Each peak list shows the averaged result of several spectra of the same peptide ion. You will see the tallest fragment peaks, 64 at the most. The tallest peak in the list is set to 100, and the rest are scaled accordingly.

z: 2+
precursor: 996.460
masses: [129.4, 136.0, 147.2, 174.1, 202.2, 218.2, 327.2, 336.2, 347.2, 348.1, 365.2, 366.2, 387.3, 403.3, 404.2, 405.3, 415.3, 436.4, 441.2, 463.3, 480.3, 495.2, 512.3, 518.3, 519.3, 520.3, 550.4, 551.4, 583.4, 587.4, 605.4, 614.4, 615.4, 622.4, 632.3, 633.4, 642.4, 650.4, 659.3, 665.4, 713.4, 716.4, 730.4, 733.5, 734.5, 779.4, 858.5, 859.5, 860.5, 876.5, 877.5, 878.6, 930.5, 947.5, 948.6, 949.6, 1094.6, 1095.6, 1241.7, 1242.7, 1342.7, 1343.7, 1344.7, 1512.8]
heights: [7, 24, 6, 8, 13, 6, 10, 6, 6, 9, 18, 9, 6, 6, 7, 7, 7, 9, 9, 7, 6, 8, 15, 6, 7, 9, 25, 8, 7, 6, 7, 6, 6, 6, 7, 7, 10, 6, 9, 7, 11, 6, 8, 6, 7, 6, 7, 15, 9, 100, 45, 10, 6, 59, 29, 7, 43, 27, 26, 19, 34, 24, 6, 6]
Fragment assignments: 136.0 imm Y | 147.2 y1+ | 174.1 a2+ | 202.2 b2+ | 218.2 y2+ | 347.2 b3-H2O+ | 348.1 b3-NH3+ | 365.2 b3+ or y3+ | 436.4 y4+ | 463.3 b4-NH3+ | 480.3 b4+ | 519.3 b5-H2O+ | 520.3 b5-NH3+ | 550.4 y5+ | 551.4 y5+ isotope | 622.4 a6+ | 632.3 b6-H2O+ | 633.4 b6-NH3+ | 650.4 b6+ | 665.4 y6+ | 733.5 b7-H2O+ | 734.5 b7-NH3+ | 779.4 y7+ | 858.5 y8-H2O+ | 859.5 y8-NH3+ | 860.5 y8-NH3+ isotope | 876.5 y8+ | 877.5 y8+ isotope | 947.5 y9+ | 948.6 y9+ isotope | 1094.6 y10+ | 1095.6 y10+ isotope | 1241.7 y11+ | 1242.7 y11+ isotope | 1342.7 y12+ | 1343.7 y12+ isotope | 1512.8 y14+
ID: NSYDGLTFFAPNDNAFAK - 0.99
Modified residues: none
Chemical formula: C91H126N22O29
Theoretical neutral mass: 1990.9061 Da
Explained intensity: 76%

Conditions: The sample under study is from Zea mays. Peptide fragmentation: HCD. The fragment scans are low resolution (about ±0.5 m/z).